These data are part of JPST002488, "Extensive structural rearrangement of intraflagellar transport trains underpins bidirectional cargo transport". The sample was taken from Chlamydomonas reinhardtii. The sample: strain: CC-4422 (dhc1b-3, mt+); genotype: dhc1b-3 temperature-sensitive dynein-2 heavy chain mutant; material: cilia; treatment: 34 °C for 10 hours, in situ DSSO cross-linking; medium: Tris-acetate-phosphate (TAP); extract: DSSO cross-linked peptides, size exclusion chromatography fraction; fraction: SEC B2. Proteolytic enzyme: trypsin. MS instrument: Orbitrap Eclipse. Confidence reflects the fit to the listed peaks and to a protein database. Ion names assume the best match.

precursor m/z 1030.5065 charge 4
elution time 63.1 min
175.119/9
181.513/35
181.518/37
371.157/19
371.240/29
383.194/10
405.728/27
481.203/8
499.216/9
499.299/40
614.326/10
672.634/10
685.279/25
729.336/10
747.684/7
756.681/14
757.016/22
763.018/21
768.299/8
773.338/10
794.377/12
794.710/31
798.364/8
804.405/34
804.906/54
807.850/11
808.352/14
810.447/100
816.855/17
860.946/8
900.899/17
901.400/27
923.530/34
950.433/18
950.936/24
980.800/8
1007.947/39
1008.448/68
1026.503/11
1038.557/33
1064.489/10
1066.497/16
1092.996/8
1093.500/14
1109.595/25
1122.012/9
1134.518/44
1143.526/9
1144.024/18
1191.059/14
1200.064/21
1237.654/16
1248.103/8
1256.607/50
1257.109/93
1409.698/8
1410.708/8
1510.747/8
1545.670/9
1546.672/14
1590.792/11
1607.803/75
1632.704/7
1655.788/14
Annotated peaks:
ion	m/z
y1	175.12
internal-PTGD	371.16
y3	371.24
internal-PAVD	383.19
y7++	405.73
internal-PTGDGA	499.22
y4	499.30
y5	614.33
b6	768.30
b12++	773.34
y16++	804.41
y16++ M+1	804.91
b13-H2O++	807.85
b13-H2O++ M+1	808.35
y7	810.45
b13++	816.86
y17++	860.95
b15++	900.90
b15++ M+1	901.40
y8	923.53
b16++	950.43
b16++ M+1	950.94
b17++	1007.95
b17++ M+1	1008.45
y9	1038.56
b18++	1064.49
b19++	1093.00
b19++ M+1	1093.50
y10	1109.60
b20-H2O++	1134.52
b20++	1143.53
b20++ M+1	1144.02
b21-H2O++	1191.06
b21++	1200.06
y12	1237.65
b22-NH3++	1248.10
b22++	1256.61
b22++ M+1	1257.11
y14	1409.70
y14 M+1	1410.71
y15	1510.75
b12	1545.67
b12 M+1	1546.67
y16	1607.80
b13	1632.70
Putative IDs: {"[Acetyl]-MDEHNVHHFWGISPAVDLGTLLPTGDGAADLPVDQPVR": 0.99}
Modified residues: acetylation on the N-terminus
Elemental formula: C183H276N50O57S
Explained intensity: 79%
Residues the ladder does not order: M1-V6, H7-I12, P14-A15, G25-D26, G27-A28, P32-V33, P36-V37